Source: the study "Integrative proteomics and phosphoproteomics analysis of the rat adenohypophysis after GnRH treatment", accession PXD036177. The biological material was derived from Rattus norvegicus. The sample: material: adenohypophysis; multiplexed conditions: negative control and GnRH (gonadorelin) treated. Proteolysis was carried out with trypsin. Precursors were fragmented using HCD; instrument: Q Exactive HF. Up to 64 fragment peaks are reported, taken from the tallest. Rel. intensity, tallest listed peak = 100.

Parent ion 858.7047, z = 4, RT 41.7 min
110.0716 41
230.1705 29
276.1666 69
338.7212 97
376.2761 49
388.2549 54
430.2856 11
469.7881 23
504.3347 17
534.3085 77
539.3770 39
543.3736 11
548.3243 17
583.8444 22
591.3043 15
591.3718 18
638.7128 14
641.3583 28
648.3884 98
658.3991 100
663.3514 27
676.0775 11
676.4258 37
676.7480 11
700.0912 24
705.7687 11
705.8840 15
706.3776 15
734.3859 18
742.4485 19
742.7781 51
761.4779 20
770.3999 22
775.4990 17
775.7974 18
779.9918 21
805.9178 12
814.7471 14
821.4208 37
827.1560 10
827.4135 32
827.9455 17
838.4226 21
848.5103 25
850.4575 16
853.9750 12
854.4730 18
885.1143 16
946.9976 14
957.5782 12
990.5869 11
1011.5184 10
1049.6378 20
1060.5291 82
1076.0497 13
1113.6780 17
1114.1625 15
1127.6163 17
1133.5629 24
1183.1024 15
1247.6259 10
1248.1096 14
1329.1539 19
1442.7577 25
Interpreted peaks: 376.28: y1 +K[TMT6plex]; 504.33: y2 +Q; 591.37: y3 +S; 648.39: y4 +G; 761.48: y5 +L; 848.51: y6 +S; 990.59: y8 +AA; 853.98: y12²⁺; 947.00: y14²⁺ +AD; 1011.52: y15²⁺ +E; 1076.05: y16²⁺ +E; 1133.56: y17²⁺ +D; 1183.10: y18²⁺ +V; 1247.63: y19²⁺ +E; 1329.15: y20²⁺ +Y; 539.38: b3 +[TMT6plex]-LPV; 676.43: b4 +H; 338.72: b4²⁺; 775.50: b5 +V; 388.25: b5²⁺; 469.79: b6²⁺ +Y; 534.31: b7²⁺ +E; 583.84: b8²⁺ +V; 641.36: b9²⁺ +D; 705.88: b10²⁺ +E; 770.40: b11²⁺ +E; 805.92: b12²⁺ +A; 814.75: b17³⁺; 838.42: b18³⁺ +A; 1248.11: b18-H2O²⁺; 110.07: imm. H; 230.17: whole tag; 854.47: y12²⁺ M+1
ID: [TMT6plex]-LPVHVYEVDEEADK[TMT6plex]DEDAASLGSQK[TMT6plex] [0.99]
Modifications: a TMT 6/10/11-plex tag on the N-terminus, a TMT 6/10/11-plex tag on K14 and a TMT 6/10/11-plex tag on K25 | Chemical formula: C141[13C]12H242N33[15N]3O52 | Theoretical neutral mass: 3430.7712 Da | Precursor error: +5.4 ppm | Cleavages seen: 19 of 24 | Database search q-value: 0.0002 | Source protein: Dedicator of cytokinesis 9 (Dock9, F1LSM8) | Residues: 147-171 | Protein's organism: Rattus norvegicus | Precursor neutral mass: 3430.790 Da | Order taken from the database: L1-V3, K14-D17